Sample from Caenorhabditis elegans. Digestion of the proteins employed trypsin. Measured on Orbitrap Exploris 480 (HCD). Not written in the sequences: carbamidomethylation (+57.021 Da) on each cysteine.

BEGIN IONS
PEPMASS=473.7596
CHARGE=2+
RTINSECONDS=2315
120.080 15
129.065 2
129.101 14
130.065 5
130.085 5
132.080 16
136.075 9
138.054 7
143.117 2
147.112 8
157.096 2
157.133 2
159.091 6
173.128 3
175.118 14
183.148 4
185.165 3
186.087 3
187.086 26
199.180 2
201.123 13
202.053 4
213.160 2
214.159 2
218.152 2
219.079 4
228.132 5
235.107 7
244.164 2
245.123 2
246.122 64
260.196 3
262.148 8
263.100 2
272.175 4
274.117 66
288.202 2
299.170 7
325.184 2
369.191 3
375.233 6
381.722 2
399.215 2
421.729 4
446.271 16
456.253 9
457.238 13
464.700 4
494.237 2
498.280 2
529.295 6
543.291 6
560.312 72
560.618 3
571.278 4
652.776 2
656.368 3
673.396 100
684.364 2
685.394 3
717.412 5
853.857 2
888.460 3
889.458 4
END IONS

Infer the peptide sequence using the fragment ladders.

Precursor: m/z 473.7596; charge: 2+; neutral mass: 945.505 Da.

y series, read from the C-terminus, beginning at water plus a proton (19.018):
y1 175.118: +156.100 = R
y2 262.148: +87.030 = S
y3 375.233: +113.085 = L/I
y4 446.271: +71.038 = A
y5 560.312: +114.041 = N
y6 673.396: +113.084 = L/I
Between the last y ion and the whole peptide (MH+): 273.12 = possibly C(+57.02) + L/I, or S + W (order not shown)

What the steps support is [273.12]LNALSR; they leave the rest open. L is written for L/I.

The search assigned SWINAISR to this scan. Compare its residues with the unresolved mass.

273.12 = SW (calculated 273.111)
Calculated mass 945.503 Da; observed 945.505 Da.

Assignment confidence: secure
Fragment ions:
y1	175.118
y2	262.148
y3	375.233
y4	446.271
y5	560.312
y6	673.396
b2	274.117
y2-17	245.123
y5-17	543.291
y6-17	656.368
y7-17(2+)	421.729
b3-18	369.191
a2	246.122
internal IS-28	173.128
internal NA	186.087
internal IS	201.123
internal IN	228.132
internal INA	299.170
W immonium	159.091